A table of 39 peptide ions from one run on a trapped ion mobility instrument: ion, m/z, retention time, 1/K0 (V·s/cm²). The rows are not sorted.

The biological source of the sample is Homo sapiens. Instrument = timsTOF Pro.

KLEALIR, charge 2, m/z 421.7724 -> 1/K0 0.787, RT 29.3 min
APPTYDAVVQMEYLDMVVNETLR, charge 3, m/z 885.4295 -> 1/K0 0.981, RT 108.0 min
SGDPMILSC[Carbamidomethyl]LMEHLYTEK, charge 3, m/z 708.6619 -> 1/K0 0.970, RT 92.4 min
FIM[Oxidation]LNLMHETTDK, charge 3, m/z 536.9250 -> 1/K0 0.840, RT 58.8 min
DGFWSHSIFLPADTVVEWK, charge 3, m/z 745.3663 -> 1/K0 0.906, RT 98.8 min
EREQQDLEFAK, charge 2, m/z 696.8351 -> 1/K0 0.997, RT 28.7 min
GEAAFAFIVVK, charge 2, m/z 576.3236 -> 1/K0 0.947, RT 73.5 min
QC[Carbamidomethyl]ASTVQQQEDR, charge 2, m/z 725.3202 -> 1/K0 0.958, RT 15.6 min
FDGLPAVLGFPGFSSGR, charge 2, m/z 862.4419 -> 1/K0 1.089, RT 98.0 min
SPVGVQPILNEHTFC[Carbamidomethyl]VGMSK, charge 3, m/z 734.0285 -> 1/K0 0.964, RT 66.4 min
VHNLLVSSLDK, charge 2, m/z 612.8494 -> 1/K0 0.937, RT 41.9 min
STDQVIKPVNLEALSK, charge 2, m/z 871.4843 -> 1/K0 1.121, RT 56.5 min
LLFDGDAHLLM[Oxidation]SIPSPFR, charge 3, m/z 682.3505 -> 1/K0 0.865, RT 95.8 min
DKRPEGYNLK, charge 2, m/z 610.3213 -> 1/K0 0.941, RT 16.4 min
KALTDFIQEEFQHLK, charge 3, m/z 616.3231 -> 1/K0 0.870, RT 78.8 min
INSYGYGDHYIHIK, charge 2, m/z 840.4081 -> 1/K0 1.116, RT 40.9 min
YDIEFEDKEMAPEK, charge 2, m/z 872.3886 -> 1/K0 1.118, RT 49.5 min
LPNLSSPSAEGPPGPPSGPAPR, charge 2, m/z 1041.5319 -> 1/K0 1.174, RT 53.7 min
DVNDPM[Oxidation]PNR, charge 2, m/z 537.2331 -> 1/K0 0.822, RT 18.2 min
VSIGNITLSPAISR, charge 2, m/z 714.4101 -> 1/K0 1.020, RT 69.5 min
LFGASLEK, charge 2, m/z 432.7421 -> 1/K0 0.790, RT 42.7 min
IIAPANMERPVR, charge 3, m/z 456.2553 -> 1/K0 0.824, RT 37.1 min
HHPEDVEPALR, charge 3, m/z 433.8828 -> 1/K0 0.790, RT 23.6 min
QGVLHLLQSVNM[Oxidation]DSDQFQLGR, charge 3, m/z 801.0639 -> 1/K0 0.959, RT 74.9 min
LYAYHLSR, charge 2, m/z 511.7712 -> 1/K0 0.882, RT 30.7 min
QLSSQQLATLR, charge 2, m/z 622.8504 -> 1/K0 0.934, RT 42.2 min
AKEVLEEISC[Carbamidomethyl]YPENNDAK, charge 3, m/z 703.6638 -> 1/K0 0.960, RT 47.8 min
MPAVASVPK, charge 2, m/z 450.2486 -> 1/K0 0.808, RT 62.6 min
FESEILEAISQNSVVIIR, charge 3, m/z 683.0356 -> 1/K0 0.937, RT 99.0 min
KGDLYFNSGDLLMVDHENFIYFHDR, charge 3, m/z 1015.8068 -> 1/K0 1.077, RT 80.9 min
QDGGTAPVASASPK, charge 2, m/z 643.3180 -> 1/K0 0.941, RT 22.4 min
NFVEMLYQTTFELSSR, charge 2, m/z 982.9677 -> 1/K0 1.152, RT 104.8 min
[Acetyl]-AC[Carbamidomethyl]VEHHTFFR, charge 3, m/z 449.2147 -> 1/K0 0.797, RT 34.2 min
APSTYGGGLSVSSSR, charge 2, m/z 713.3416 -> 1/K0 0.990, RT 35.1 min
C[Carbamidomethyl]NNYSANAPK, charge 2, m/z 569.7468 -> 1/K0 0.925, RT 16.1 min
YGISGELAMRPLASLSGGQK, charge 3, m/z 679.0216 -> 1/K0 0.906, RT 67.7 min
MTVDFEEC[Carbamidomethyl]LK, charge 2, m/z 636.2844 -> 1/K0 0.948, RT 58.5 min
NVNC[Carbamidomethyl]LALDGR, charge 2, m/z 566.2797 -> 1/K0 0.872, RT 37.2 min
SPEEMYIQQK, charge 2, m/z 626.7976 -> 1/K0 0.922, RT 33.8 min